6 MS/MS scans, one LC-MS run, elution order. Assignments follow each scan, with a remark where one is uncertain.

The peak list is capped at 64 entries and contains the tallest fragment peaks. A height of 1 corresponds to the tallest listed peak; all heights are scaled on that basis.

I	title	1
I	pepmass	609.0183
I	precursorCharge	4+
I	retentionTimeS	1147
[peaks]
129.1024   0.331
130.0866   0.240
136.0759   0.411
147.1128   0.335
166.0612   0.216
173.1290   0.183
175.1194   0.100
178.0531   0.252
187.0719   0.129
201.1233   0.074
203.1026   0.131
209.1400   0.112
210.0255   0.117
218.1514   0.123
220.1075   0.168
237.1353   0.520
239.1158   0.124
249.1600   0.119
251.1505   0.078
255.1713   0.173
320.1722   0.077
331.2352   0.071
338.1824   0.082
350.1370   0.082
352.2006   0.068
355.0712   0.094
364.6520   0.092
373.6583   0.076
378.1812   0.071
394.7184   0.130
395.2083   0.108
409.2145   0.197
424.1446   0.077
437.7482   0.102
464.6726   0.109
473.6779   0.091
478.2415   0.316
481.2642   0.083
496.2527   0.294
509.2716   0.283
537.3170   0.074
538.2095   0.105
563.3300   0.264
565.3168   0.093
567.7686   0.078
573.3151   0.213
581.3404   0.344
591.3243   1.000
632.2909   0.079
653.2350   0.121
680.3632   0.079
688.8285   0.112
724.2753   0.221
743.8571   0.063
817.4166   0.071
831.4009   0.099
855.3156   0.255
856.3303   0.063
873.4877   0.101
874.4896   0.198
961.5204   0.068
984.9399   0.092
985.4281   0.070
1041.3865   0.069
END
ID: VHTGERPYEC[+57.0215]SEC[+57.0215]GKSFTC[+57.0215]K picked at isotope +1
Posterior probability: 60%
Lower-ranked matches: other [40%]
Observed mass: 2432.044 Da (M+1 peak)
Assigned peaks: 129.1024 y1-H2O | 130.0866 y1-NH3 | 136.0759 imm Y | 147.1128 y1 | 209.1400 a2 | 237.1353 b2 | 320.1722 b3-H2O | 338.1824 b3 | 395.2083 b4

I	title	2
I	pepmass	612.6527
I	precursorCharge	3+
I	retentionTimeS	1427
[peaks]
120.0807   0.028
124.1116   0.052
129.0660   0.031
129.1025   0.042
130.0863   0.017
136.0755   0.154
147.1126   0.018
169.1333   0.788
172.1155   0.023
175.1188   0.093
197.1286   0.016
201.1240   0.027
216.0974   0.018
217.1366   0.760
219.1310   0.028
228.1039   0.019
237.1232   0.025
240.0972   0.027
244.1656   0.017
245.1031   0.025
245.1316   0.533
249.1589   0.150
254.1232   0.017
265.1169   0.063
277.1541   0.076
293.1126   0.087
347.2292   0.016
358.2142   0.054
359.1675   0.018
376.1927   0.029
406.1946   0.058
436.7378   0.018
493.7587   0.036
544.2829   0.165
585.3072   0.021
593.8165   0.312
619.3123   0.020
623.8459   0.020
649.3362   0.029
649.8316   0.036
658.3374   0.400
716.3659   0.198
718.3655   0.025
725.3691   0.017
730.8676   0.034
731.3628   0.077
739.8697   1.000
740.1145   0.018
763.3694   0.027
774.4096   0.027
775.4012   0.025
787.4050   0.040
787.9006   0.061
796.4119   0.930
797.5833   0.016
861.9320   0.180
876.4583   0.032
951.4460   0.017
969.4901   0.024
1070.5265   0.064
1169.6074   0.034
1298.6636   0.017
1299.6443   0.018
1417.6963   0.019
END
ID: unknown
Observed mass: 1834.936 Da

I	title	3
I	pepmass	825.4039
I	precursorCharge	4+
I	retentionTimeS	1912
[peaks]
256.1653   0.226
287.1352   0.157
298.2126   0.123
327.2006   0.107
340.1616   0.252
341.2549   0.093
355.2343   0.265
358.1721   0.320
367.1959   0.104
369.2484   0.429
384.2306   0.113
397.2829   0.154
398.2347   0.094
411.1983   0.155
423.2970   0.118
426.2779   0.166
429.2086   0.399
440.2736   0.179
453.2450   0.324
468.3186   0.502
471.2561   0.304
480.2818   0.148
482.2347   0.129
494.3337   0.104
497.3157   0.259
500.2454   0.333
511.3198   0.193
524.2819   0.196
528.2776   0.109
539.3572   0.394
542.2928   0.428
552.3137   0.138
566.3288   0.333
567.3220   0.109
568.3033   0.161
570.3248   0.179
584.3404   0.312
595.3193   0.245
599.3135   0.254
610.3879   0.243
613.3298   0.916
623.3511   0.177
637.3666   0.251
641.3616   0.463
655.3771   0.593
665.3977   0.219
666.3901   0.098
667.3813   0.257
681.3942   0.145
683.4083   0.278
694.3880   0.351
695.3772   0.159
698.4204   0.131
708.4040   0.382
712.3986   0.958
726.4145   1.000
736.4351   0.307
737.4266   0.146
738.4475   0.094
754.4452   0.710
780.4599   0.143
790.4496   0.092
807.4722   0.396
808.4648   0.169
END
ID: IHTGEKPYEC[+57.0215]NYC[+57.0215]GATFSRSSILVEHLK picked at isotope +2
Posterior probability: 60%
Lower-ranked matches: other [40%]
Observed mass: 3297.586 Da (M+2 peak)
Assigned peaks: 426.2779 y7++ | 708.4040 y12++ | 738.4475 y6

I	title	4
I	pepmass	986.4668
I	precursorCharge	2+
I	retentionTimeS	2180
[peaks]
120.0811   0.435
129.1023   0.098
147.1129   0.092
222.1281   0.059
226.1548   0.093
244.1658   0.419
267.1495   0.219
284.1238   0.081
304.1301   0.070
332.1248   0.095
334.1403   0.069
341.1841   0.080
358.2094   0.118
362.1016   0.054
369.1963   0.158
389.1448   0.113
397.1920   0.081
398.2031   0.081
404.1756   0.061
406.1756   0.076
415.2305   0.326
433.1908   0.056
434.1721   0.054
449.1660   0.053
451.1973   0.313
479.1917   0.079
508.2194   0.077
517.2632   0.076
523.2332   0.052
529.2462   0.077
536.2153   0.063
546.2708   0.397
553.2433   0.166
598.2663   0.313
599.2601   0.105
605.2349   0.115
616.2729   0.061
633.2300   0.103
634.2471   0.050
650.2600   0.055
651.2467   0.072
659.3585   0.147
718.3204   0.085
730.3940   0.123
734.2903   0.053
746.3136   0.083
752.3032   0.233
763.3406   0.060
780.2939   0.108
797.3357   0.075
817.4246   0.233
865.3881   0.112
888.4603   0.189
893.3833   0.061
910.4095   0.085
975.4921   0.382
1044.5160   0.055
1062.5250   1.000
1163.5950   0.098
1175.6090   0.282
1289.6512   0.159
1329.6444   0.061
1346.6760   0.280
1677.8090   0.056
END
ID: FFD[-18.0106]SFGNLSSASAIMGNPK
Posterior probability: 65%
Lower-ranked matches: FFDS[-18.0106]FGNLSSASAIMGNPK [25%]; other [10%]
Localization is not certain.
Observed mass: 1970.919 Da
Assigned peaks, assuming the first: 120.0811 imm F | 129.1023 y1-H2O | 147.1129 y1 | 226.1548 y2-H2O | 244.1658 y2 | 267.1495 a2 | 332.1248 internal-FD[-18.0106]S | 341.1841 y3-NH3 | 358.2094 y3 | 389.1448 internal-D[-18.0106]SFG | 398.2031 y4-NH3 | 406.1756 internal-SFGN | 415.2305 y4 | 451.1973 a4 | 479.1917 b4 | 529.2462 y5-NH3 | 546.2708 y5 | 659.3585 y6 | 730.3940 y7 | 780.2939 b7-NH3 | 817.4246 y8 | 888.4603 y9 | 893.3833 b8-NH3 | 910.4095 b8 | 975.4921 y10 | 1044.5160 y11-H2O | 1062.5250 y11 | 1175.6090 y12 | 1289.6512 y13 | 1329.6444 y14-NH3 | 1346.6760 y14

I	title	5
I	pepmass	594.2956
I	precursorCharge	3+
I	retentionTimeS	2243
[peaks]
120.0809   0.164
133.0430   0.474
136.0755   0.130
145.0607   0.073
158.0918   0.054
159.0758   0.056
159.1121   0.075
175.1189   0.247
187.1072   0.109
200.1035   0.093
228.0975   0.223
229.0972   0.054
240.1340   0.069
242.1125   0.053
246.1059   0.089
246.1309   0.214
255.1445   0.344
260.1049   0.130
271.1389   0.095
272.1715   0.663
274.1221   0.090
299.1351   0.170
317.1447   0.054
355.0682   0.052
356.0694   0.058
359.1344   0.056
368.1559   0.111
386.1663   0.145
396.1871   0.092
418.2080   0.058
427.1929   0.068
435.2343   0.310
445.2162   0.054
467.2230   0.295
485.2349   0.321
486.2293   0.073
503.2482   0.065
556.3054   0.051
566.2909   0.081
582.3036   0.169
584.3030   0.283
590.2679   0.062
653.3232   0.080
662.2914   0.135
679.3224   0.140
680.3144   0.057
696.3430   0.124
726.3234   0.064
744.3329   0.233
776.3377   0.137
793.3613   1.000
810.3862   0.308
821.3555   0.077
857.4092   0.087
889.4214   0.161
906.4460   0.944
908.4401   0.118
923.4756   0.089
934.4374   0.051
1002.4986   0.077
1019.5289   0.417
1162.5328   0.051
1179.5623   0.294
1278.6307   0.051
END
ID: no peptide assigned
Observed mass: 1779.865 Da

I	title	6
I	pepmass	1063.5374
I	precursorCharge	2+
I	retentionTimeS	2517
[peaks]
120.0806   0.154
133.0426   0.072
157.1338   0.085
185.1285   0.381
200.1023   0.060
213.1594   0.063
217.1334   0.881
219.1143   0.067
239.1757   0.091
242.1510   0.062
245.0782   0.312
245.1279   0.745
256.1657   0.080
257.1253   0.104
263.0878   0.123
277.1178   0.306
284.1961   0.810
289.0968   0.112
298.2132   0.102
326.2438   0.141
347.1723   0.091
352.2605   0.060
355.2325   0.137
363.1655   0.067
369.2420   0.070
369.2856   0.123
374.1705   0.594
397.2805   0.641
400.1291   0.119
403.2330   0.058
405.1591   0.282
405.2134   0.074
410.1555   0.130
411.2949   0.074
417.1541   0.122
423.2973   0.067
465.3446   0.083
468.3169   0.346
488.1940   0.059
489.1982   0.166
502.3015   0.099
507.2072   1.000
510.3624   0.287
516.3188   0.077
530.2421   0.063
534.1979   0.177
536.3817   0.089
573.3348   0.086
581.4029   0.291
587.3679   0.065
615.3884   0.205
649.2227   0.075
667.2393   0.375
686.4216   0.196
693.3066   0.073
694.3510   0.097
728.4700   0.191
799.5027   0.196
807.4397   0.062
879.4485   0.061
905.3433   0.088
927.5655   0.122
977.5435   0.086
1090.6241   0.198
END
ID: ALVLIAFAQYLQQC[+57.0215]PFED
Posterior probability: 99%
Elemental formula: C99H148N22O28S; Mass error: +2.3 ppm; Explained intensity: 81%; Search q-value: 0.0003; From protein: Albumin (ALB, P02768); Species: Homo sapiens; Observed mass: 2125.060 Da
Assigned peaks: 120.0806 imm F | 133.0426 imm C(cam) | 157.1338 a2 | 185.1285 b2 | 200.1023 internal-AQ | 213.1594 internal-LV | 217.1334 internal-PF-CO | 219.1143 internal-AF | 242.1510 internal-LQ | 245.0782 y2-H2O | 245.1279 internal-PF | 257.1253 internal-QQ | 263.0878 y2 | 277.1178 internal-FE | 284.1961 b3 | 289.0968 internal-QC[+57.0215] | 298.2132 internal-LIA | 326.2438 internal-LVL | 347.1723 internal-FAQ | 363.1655 internal-AQY | 369.2856 a4 | 374.1705 internal-PFE | 397.2805 b4 | 403.2330 internal-IAFA | 405.1591 internal-C[+57.0215]PF | 405.2134 internal-QYL | 410.1555 y3 | 417.1541 internal-QQC[+57.0215] | 489.1982 y4-H2O | 507.2072 y4 | 510.3624 b5 | 530.2421 internal-LQQC[+57.0215] | 534.1979 internal-C[+57.0215]PFE | 581.4029 b6 | 649.2227 y5-H2O | 667.2393 y5 | 728.4700 b7 | 799.5027 b8 | 905.3433 y7-H2O | 927.5655 b9 | 1090.6241 b10

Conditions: In terms of species, the sample is from Homo sapiens. Serum proteomes were profiled longitudinally in mother-infant dyads with HLA-conferred type 1 diabetes susceptibility, where infants were weaned to extensively hydrolyzed or regular infant formula. Maternal samples were taken in pregnancy, at delivery and postpartum, and infant samples from cord blood onward, to study feeding effects, dyad correlations and perinatal and age-related changes. Serum diluted in 8 M urea, reduced (DTT), alkylated (IAA), trypsin digested, SepPak desalted; 500 ng on EASY-nLC 1200 with 40 cm C18 column, Q Exactive HF, data-dependent top-15 HCD. Recorded for this sample: material: cord blood serum; clinical group: HLA-conferred type 1 diabetes risk; time: birth. Cleaved with trypsin. The mass spectrometer used was Q Exactive HF, with HCD as the fragmentation method.